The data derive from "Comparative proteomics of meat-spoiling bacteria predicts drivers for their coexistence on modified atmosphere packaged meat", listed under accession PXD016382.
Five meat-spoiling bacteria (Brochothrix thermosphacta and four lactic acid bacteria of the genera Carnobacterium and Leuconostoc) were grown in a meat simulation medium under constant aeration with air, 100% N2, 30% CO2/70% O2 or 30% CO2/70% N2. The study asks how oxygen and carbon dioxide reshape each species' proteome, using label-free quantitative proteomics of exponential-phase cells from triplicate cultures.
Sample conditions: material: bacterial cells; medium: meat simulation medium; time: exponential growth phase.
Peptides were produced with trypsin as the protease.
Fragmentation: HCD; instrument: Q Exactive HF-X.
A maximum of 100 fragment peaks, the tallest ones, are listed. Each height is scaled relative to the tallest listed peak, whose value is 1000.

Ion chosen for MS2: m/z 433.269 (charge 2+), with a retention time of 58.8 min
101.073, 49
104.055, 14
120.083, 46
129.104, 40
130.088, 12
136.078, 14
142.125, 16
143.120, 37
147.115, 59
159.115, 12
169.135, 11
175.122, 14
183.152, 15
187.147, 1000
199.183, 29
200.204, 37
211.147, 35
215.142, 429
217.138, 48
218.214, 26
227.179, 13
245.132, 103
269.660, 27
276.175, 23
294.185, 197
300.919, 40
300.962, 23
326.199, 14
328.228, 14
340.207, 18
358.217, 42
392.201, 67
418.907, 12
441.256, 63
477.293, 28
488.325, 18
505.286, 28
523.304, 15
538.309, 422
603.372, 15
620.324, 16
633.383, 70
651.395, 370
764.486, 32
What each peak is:
* 187.147 = a2
* 215.142 = b2
* 538.309 = y4
* 651.395 = y5
* 294.185 = y2
* 245.132 = int PF
* 392.201 = int PFF
* 441.256 = y3
* 147.115 = y1
* 217.138 = int PF-28
* 120.083 = Imm-F
* 358.217 = int LPF
* 129.104 = y1-18
* 211.147 = int LP
* 764.486 = y6
* 199.183 = int LL-28
* 505.286 = int LPFF
* 269.660 = y4^2
* 276.175 = y2-18
* 183.152 = int LP-28
* 328.228 = b3
* 326.199 = y5^2
* 227.179 = int LL
* 130.088 = y1-17
Best hit: TLLPFFK (prob. 98%)
Calculated monoisotopic mass: 864.5109 Da
Explained intensity: 87%
Backbone bonds with an ion: 6 of 6
Organism: Carnobacterium divergens
Neutral mass: 864.523 Da
Residues the ladder does not order: none